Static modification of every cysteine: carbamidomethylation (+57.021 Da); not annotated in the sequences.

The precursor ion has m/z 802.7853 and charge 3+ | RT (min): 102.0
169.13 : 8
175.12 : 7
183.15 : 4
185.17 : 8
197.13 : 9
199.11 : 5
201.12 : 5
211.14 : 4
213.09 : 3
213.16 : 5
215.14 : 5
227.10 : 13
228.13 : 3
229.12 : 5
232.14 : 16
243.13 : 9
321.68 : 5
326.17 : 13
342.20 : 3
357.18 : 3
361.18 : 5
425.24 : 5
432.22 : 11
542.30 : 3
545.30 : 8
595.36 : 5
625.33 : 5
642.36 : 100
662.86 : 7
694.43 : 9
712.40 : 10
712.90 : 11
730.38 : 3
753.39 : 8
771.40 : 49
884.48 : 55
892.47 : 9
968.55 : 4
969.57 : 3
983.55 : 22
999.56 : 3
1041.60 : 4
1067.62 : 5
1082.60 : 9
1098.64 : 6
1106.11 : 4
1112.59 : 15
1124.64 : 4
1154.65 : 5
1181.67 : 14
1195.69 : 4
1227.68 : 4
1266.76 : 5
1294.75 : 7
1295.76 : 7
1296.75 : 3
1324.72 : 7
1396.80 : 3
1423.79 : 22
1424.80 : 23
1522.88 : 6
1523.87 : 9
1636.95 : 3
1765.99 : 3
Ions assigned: 169.13 -> a2 | 175.12 -> y1 | 183.15 -> int PL-CO | 185.17 -> int VL-CO | 197.13 -> b2 | 199.11 -> int PE-CO | 201.12 -> int EV-CO | 211.14 -> int PL | 213.16 -> int VL | 215.14 -> int LE-CO | 227.10 -> int PE | 228.13 -> int LGG | 229.12 -> int EV | 232.14 -> y2 | 243.13 -> int LE | 321.68 -> y6^2 | 326.17 -> b3 | 342.20 -> int EVL | 357.18 -> int GGLE | 361.18 -> y3 | 425.24 -> b4 | 432.22 -> y4 | 545.30 -> y5 | 595.36 -> int PEVLR | 625.33 -> y6-NH3 | 642.36 -> y6 | 694.43 -> b6 | 712.40 -> b13^2 | 712.90 -> b13^2+i | 753.39 -> y7-H2O | 771.40 -> y7 | 884.48 -> y8 | 983.55 -> y9 | 1067.62 -> b9 | 1112.59 -> y10 | 1124.64 -> b10 | 1181.67 -> b11 | 1266.76 -> a12 | 1294.75 -> b12 | 1295.76 -> b12+i | 1423.79 -> b13 | 1424.80 -> b13+i
Possible identities:
* VPEVLRPYLGGLEVIEPLAEGR (near certain, 99%)
Elemental formula: C110H180N28O32
Mass error: +0.9 ppm
Cleavages seen: 17 of 21
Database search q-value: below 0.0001
Measured neutral mass: 2405.334 Da

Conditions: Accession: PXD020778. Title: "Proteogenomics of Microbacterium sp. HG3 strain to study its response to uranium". The sample material stems from Microbacterium sp. Proteins were cut into peptides with trypsin. Instrument used: Q Exactive HF.